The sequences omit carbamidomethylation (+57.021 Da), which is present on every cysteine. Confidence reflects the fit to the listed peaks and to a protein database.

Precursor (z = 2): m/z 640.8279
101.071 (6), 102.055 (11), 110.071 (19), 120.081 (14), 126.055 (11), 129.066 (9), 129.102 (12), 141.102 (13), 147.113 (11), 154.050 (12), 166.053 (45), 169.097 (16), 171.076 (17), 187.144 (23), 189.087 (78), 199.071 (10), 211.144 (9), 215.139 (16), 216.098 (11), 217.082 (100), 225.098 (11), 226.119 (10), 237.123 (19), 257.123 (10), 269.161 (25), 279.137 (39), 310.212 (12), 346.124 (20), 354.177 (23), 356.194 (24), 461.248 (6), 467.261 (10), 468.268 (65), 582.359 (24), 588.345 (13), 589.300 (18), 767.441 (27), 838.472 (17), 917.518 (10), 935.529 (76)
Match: SEEPAGQILSHL
Conf.: 0.99
Other candidates: none found
Formula: C55H89N15O20
Calculated mass: 1279.6408 Da
Taxon: Homo sapiens
Neutral mass: 1279.641 Da
Order not shown by the fragments: S1-E2, G6-Q7, H11-L12
Fragment ions:
m/z 217.082: b2
m/z 189.087: a2
m/z 935.529: y9
m/z 468.268: y9++
m/z 767.441: y7
m/z 269.161: y2
m/z 356.194: y3
m/z 582.359: y5
m/z 354.177: internal-PAGQ
m/z 346.124: b3
m/z 110.071: imm(H)
m/z 838.472: y8
m/z 169.097: internal-PA
m/z 141.102: internal-PA-CO
m/z 225.098: internal-SH
m/z 102.055: imm(E)
m/z 257.123: internal-AGQ
m/z 917.518: y9-H2O
m/z 467.261: internal-PAGQI
m/z 199.071: b2-H2O
m/z 226.119: internal-PAG
m/z 129.066: internal-AG
m/z 101.071: imm(Q)

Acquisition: This one is from Homo sapiens. Conditions of this sample: method: Q Exactive, LC-MS/MS. The experiment used HCD for fragmentation.